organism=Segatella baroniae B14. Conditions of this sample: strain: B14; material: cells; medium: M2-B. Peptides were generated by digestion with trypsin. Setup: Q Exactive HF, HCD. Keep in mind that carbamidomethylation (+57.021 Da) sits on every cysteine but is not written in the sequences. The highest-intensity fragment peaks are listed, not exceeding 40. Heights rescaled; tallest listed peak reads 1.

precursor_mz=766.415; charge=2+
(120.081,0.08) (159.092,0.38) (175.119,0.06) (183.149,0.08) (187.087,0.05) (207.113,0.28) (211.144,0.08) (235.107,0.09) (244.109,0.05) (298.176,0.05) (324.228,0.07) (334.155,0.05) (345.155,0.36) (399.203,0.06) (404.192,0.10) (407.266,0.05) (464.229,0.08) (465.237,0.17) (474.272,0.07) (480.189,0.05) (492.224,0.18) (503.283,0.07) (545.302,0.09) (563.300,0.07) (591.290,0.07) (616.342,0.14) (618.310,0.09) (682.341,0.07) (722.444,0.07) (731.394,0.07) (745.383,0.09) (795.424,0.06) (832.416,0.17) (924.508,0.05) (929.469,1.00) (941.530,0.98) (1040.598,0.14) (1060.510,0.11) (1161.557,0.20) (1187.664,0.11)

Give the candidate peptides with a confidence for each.
1. TGWFVPLIDENLK [90%]

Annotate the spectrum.
120.08 → immonium F
159.09 → immonium W
183.15 → int. PL-CO
211.14 → int. PL
244.11 → int. GW
324.23 → int. PLI
334.16 → int. WF
345.16 → b3
464.23 → a4
492.22 → b4
503.28 → y4
563.30 → a5
591.29 → b5
618.31 → y5
682.34 → int. PLIDEN
731.39 → y6
924.51 → y8-NH3
941.53 → y8
1040.60 → y9
1187.66 → y10

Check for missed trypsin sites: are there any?
None present.